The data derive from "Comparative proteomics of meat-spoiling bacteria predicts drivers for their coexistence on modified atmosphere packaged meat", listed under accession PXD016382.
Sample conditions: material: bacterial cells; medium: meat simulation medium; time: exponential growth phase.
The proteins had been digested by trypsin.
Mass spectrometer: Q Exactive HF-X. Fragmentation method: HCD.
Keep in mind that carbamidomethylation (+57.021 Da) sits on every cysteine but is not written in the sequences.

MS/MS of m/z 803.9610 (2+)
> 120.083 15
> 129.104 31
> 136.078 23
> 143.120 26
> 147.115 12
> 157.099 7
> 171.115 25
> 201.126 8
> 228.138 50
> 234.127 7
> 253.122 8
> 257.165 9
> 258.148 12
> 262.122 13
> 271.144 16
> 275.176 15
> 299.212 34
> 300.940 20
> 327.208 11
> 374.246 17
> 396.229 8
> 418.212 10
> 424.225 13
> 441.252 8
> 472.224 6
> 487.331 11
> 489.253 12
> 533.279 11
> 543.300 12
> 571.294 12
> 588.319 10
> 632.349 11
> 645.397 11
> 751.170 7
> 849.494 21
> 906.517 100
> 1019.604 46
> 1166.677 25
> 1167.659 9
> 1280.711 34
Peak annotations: 906.517 y9, 228.138 b3, 1019.604 y10, 299.212 a4, 1280.711 y12, 129.104 y1-H2O, 143.120 a2, 1166.677 y11, 171.115 b2, 849.494 y8, 374.246 y3, 271.144 int. GVN, 275.176 y2, 120.083 Imm-F, 424.225 b5-NH3, 262.122 int. NF, 258.148 y2-NH3, 571.294 b6-NH3, 147.115 y1, 487.331 y4, 645.397 y6, 327.208 b4, 632.349 y12-NH3++, 588.319 b6, 418.212 int. GVNF, 257.165 y2-H2O, 441.252 b5, 234.127 int. NF-CO, 157.099 int. VG
Sequence: AVGVNFIGGFSALVQK (confidence 0.99)
Monoisotopic mass: 1605.8879 Da
Share of listed intensity explained: 83%
Bond coverage: 12 of 15
Protein's organism: Carnobacterium maltaromaticum
Order taken from the database: A1-V2, G9-F10, S11-A12